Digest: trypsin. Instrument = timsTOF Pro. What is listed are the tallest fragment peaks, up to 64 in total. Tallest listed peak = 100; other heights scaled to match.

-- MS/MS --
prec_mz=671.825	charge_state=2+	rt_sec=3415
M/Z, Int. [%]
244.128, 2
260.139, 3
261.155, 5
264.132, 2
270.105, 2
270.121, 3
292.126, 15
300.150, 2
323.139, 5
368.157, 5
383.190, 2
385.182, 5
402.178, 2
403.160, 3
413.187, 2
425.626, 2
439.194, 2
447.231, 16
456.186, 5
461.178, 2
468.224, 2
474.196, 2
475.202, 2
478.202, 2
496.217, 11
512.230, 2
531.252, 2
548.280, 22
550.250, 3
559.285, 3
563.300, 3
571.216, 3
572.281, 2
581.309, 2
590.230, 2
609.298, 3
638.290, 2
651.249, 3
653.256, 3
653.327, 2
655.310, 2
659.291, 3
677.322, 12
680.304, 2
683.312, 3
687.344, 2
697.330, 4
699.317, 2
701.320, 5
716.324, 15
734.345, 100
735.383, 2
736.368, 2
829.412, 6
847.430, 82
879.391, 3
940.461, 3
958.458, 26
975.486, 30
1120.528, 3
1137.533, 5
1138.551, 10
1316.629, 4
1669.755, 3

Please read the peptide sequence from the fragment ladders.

The precursor ion at m/z 671.825 carries charge 2+, so its neutral mass is 1341.635 Da.

y-ion series, C-terminus onward, starting at 19.018 (water plus a proton):
y2 261.155: +242.137 = a gap that fits E + L/I, or K + N (order open)
y3 447.231: +186.076 = W
y4 548.280: +101.049 = T
y5 677.322: +129.042 = E
y6 734.345: +57.023 = G
y7 847.430: +113.085 = L/I
y8 975.486: +128.056 = Q
y9 1138.551: +163.065 = Y
From the final y ion to the whole peptide (MH+): 204.09 = a gap that fits F + G (order open)

b ladder as read from the N-terminus, with a proton (1.007) as the base:
b? 368.157: +367.150 = a stretch that the mass alone does not identify
b? 496.217: +128.060 = Q
b? 609.298: +113.081 = L/I

Reading, N- to C-terminus: [204.09 Da]YQLGETW[242.137 Da] (unresolved stretches are given as masses). Read L as L or I.

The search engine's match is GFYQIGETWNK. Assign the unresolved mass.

Gap 204.09 -> GF (204.090)
Gap 242.137 -> NK (242.138)
Whole peptide: calculated 1341.635 Da, measured 1341.635.

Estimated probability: 0.99
Identified fragments:
244.128: y2-17
261.155: y2
264.132: int(YQ-28)
292.126: int(YQ)
368.157: b3
402.178: int(TWN)
439.194: int(FYQ)
447.231: y3
468.224: a4
474.196: int(GETW)
478.202: b4-18
496.217: b4
531.252: y4-17
548.280: y4
581.309: a5
609.298: b5
677.322: y5
734.345: y6
829.412: y7-18
847.430: y7
879.391: b8-17
958.458: y8-17
975.486: y8
1120.528: y9-18
1138.551: y9